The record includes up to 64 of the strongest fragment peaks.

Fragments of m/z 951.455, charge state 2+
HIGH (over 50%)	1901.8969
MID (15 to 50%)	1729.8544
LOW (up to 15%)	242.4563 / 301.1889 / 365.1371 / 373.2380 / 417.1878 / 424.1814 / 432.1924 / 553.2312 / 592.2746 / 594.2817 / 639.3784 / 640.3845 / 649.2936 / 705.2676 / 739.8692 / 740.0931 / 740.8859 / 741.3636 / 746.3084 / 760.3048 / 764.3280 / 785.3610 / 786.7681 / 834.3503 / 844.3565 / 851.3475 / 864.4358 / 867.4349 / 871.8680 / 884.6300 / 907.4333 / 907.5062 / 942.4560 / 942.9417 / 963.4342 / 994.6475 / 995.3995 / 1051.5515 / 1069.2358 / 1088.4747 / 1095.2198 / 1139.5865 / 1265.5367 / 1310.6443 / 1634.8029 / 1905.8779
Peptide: DGPPGPAGN[Deamidated]SGSPGNPGIAGPK - good, 85%; anything else - speculative, 15%
Modified residues: deamidation on N9; Chemical formula: C80H124N24O30; Calculated mass: 1900.8915 Da; Intensity explained: 77%; Source protein: Collagen alpha-1(III) chain (Col3a1, P08121); Location: 901-922; Protein's organism: Mus musculus; Neutral mass: 1900.895 Da; Order not shown by the fragments: D1-G2, P3-G5, P6-A7, G11-S12, P13-N15, P16-A19, G20-K22
Peak annotations:
m/z 301.1889: y3
m/z 424.1814: b5
m/z 592.2746: b7
m/z 639.3784: y7
m/z 649.2936: b8
m/z 739.8692: y17 2+
m/z 746.3084: b9-H2O
m/z 764.3280: b9
m/z 851.3475: b10
m/z 907.5062: y10
m/z 942.4560: parent-H2O 2+
m/z 942.9417: parent-NH3 2+
m/z 995.3995: b12
m/z 1051.5515: y12
m/z 1310.6443: y15
m/z 1729.8544: y20
m/z 1901.8969: parent

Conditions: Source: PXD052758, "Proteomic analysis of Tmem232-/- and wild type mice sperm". Taxon: Mus musculus. Experimental condition: material: sperm from caudal epididymis; time: 8 weeks old; multiplexed genotypes: Tmem232 knockout and wild type. Enzymatic digestion was performed using trypsin. Analysis was carried out on timsTOF Pro. Where isotope peaks gave a fragment's charge, it was converted to its singly charged m/z.